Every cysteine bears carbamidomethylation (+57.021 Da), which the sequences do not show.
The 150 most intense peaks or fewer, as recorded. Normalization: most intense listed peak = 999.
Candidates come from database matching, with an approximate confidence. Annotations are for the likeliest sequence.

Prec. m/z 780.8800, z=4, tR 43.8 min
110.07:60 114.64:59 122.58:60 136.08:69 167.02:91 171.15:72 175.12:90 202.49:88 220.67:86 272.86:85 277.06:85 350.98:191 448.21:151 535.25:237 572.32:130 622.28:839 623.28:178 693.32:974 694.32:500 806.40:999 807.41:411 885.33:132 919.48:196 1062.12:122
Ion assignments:
- y1 +R, 175.12
- y4 +GTD, 448.21
- y5 +S, 535.25
- y6 +S, 622.28
- y7 +A, 693.32
- y8 +L, 806.40
- y9 +I, 919.48
- Imm-H, 110.07
- y6+i, 623.28
- y7+i, 694.32
- y8+i, 807.41
Best hit: ESHKDEIFQVHWSPHNETILASSGTDR
How sure: probable
Calculated monoisotopic mass: 3119.4697 Da | Intensity explained: 78% | Bond coverage: 7 of 26 | Species: Homo sapiens | Residues whose order the peaks leave open: E1-T18, G24-D26

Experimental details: The sample derives from Homo sapiens. Ion dissociation was performed by HCD.